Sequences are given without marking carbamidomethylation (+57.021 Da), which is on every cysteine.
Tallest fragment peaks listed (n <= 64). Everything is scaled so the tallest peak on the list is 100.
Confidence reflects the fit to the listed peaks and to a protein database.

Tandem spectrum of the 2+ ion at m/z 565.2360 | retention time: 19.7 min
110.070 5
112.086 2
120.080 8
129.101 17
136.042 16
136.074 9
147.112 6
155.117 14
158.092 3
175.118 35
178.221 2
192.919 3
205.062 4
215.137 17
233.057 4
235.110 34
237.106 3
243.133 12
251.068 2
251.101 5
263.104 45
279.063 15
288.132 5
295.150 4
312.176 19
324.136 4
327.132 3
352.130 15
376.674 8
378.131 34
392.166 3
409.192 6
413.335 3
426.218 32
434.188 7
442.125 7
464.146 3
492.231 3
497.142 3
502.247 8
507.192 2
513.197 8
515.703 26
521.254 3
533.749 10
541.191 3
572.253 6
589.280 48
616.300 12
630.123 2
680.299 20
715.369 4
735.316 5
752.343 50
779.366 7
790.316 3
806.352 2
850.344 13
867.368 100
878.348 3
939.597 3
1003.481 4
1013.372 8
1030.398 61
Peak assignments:
867.368  y6
1030.398  y7
752.343  y5
589.280  y4
263.104  b2
175.118  y1
378.131  b3
235.110  a2
426.218  y3
515.703  y7 2+
312.176  y2
279.063  internal M(diox)D
850.344  y6-NH3
136.074  imm. Y
513.197  a4
1013.372  y7-NH3
376.674  y5 2+
442.125  internal M(diox)DY
434.188  y6 2+
409.192  y3-NH3
572.253  y4-NH3
110.070  imm. H
735.316  y5-NH3
541.191  b4
327.132  internal YY
158.092  y1-NH3
507.192  y7-NH3 2+
251.068  internal M(diox)D-CO
112.086  imm. R-NH3
Candidates, best first:
#1 VM(diox)DYYNHR	90%
Modifications: dioxidation on M2; Calculated monoisotopic mass: 1128.4658 Da; Intensity explained: 72%; Backbone bonds with an ion: 7 of 7; Protein: Peptidase family M1, membrane alanine aminopeptidase (Fjoh_1191, A5FKP8)

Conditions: Sampled organism(s): Flavobacterium johnsoniae UW101. Recorded for this sample: strain: UW101; material: soluble fraction; extract: SDS-PAGE gel bands, trypsin digest. The peptides come from proteins digested with trypsin. MS/MS acquired on Orbitrap Fusion Lumos.